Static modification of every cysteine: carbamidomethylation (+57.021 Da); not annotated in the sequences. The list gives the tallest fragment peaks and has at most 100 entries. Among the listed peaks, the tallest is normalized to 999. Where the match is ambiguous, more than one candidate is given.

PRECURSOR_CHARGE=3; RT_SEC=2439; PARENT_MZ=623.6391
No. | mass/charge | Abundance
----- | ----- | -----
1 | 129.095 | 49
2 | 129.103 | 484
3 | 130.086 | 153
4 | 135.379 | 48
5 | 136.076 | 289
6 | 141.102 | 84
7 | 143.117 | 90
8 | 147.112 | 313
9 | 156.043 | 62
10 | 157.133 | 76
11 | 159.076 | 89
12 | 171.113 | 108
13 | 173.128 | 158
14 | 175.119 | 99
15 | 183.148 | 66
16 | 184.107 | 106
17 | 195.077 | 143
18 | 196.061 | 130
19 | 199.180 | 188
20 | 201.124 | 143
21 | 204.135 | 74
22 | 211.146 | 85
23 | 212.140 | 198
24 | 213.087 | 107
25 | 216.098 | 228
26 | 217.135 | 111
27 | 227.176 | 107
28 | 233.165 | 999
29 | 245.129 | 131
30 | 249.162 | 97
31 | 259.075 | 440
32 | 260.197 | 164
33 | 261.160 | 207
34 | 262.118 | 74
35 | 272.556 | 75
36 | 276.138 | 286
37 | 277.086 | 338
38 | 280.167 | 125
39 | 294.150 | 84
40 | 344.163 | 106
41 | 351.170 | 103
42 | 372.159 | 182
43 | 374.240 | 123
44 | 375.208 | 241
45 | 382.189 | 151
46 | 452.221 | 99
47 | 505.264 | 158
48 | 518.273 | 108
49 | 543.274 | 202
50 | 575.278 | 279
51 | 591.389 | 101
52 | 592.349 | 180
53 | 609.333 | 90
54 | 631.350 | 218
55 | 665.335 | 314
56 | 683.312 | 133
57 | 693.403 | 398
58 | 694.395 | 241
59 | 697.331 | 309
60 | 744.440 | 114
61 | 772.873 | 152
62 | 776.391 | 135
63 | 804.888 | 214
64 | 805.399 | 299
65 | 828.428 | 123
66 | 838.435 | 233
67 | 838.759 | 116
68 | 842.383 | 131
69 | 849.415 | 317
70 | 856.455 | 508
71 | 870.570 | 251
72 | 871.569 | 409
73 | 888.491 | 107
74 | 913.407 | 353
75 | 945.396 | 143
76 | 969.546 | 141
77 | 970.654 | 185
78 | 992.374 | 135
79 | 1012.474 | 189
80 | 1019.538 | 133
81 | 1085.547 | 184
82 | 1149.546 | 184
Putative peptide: FLSQPFHVAENFTGM[Oxidation]K (0.99)
Modifications: oxidation on M15
Formula: C86H125N21O24S
Theoretical neutral mass: 1867.8927 Da
Matched intensity: 37%
Backbone bonds with an ion: 10 of 15
Neutral mass: 1867.895 Da
Annotation: y1+ (147.112), y2+ (294.150), y3+ (351.170), y4+ (452.221), y7+ (842.383), y8+ (913.407), y9+ (1012.474), y10+ (1149.546), y10++ (575.278), y12++ (697.331), y14++ (804.888), b2+ (261.160), y1-H2O+ (129.103), y1-NH3+ (130.086), y2-H2O+ (276.138), y8-CH4SO+ (849.415), y10-CH4SO+ (1085.547), y10-CH4SO++ (543.274), y12-CH4SO++ (665.335), b9-H2O++ (505.264), a2+ (233.165), internal PFH (382.189)

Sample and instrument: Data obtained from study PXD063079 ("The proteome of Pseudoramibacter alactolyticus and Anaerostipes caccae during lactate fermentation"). Species listed for the study: Anaerostipes caccae and Pseudoramibacter alactolyticus. Enzymatic digestion was performed using trypsin. Fragmentation: HCD; instrument: Q Exactive.